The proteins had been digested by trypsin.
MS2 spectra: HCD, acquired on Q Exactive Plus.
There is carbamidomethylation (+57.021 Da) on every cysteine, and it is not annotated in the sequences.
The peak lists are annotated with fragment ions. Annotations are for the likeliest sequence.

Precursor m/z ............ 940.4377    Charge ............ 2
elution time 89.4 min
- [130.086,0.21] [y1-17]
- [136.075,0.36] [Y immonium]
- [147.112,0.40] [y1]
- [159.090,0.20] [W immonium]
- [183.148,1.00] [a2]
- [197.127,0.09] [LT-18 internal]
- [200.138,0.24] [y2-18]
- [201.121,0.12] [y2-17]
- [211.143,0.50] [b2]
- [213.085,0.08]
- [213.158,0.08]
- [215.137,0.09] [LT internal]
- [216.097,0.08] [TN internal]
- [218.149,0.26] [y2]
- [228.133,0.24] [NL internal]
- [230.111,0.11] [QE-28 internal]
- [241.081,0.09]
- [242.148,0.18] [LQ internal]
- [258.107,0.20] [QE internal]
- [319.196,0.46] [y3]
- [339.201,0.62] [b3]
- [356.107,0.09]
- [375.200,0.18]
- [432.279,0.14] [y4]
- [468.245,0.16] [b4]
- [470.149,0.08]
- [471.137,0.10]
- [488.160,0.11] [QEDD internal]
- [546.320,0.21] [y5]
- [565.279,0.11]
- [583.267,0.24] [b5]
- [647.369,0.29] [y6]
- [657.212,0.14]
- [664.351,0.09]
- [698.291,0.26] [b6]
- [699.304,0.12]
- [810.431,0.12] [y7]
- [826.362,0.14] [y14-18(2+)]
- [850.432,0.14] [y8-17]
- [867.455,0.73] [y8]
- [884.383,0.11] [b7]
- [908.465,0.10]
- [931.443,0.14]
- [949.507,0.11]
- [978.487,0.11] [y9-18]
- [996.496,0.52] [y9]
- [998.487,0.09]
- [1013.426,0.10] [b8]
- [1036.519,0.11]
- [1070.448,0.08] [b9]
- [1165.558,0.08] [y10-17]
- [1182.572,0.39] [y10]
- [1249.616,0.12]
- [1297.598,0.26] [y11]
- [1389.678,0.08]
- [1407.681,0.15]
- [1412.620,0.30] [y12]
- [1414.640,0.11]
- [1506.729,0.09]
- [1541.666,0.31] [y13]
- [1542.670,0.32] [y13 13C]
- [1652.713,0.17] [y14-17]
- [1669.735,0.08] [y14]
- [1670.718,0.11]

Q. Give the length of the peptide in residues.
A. 16 residues.

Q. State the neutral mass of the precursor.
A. It comes to 1878.861 Da, via (m/z − 1.00728) × 2.

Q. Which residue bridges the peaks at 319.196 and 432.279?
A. Subtraction gives 113.083, which matches the residue mass of leucine or isoleucine (L/I) (113.084).

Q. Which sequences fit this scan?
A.
#1 PLQEDDWEGYTNLTAK 0.99